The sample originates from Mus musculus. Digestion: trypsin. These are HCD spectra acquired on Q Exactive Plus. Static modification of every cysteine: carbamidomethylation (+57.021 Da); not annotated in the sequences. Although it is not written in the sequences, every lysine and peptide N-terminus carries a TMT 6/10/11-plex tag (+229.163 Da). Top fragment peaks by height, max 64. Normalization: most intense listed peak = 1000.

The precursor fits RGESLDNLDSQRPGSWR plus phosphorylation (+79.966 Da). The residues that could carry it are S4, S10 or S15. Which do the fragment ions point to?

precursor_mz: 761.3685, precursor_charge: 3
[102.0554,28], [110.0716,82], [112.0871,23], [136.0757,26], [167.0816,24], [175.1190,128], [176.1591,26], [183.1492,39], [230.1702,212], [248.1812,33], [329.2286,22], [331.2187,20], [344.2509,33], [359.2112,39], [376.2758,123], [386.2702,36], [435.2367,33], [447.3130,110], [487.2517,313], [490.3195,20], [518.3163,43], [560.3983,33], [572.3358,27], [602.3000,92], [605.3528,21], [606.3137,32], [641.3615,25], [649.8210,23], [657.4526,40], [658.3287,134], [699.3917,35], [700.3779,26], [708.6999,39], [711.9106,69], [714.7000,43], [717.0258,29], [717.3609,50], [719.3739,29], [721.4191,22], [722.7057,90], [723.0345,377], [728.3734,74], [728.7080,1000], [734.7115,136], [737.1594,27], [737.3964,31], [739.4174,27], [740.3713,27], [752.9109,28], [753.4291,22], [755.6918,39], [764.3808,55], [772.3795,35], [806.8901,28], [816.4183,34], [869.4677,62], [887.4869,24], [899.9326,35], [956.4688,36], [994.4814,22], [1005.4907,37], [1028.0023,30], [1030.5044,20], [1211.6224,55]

Assigned site S4: RGES[Phospho]LDNLDSQRPGSWR. Agreement with y(8)++ at 487.2517, y(11)++ at 658.3287 and y(13)++ at 772.3795 is found for S4 but not for S10. The modification must be on S4, not on S15, to fit y(8)++ at 487.2517, y(5) at 602.3000 and y(11)++ at 658.3287.

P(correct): 99%
Peak annotations: y(1) at 175.1190 | y(5) at 602.3000 | y(8)++ at 487.2517 | y(11)++ at 658.3287 | y(13)++ at 772.3795 | b(1) at 386.2702 | b(3) at 572.3358 | y(8)-NH3 at 956.4688 | y(14)-H3PO4++ at 806.8901 | y(16)-H3PO4++ at 899.9326 | b(4)-H3PO4 at 641.3615 | b(6)-H3PO4 at 869.4677 | b(6)-H3PO4++ at 435.2367 | b(9)-H3PO4 at 1211.6224 | b(9)-H3PO4++ at 606.3137 | parent-H3PO4+++ at 728.7080 | parent-NH3+++ at 755.6918 | imm E at 102.0554 | imm R-NH3 at 112.0871 | tag ion at 230.1702